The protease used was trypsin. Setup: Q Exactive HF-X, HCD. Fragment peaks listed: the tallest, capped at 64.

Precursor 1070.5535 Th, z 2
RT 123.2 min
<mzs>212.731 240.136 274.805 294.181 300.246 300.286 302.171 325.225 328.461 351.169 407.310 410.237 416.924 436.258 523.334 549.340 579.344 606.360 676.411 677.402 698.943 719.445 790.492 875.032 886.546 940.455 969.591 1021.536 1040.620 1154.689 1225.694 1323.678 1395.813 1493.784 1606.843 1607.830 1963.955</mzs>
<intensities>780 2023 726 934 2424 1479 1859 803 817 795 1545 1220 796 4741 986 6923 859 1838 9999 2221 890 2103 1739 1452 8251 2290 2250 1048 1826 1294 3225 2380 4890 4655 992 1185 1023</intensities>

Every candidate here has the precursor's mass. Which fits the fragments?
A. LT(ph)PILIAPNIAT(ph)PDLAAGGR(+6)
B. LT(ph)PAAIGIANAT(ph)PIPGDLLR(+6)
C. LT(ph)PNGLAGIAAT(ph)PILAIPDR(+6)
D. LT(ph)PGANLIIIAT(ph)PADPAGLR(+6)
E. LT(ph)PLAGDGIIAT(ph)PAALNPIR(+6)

The answer is LT(ph)PAAIGIANAT(ph)PIPGDLLR(+6), option B. For the b and y ions, the match counts are 0 for A, 5 for B, 0 for C, 0 for D and 0 for E.

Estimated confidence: high
Explained peaks: 240.136 PAA internal | 294.181 b3-H3PO4 | 407.310 y3 | 410.237 PAAIG internal | 436.258 b5-H3PO4 | 549.340 b6-H3PO4 | 606.360 b7-H3PO4 | 676.411 y6 | 719.445 b8-H3PO4 | 790.492 b9-H3PO4 | 886.546 y8 | 969.591 y9-H3PO4 | 1040.620 y10-H3PO4 | 1225.694 y12-H3PO4 | 1323.678 y12 | 1395.813 y14-H3PO4 | 1493.784 y14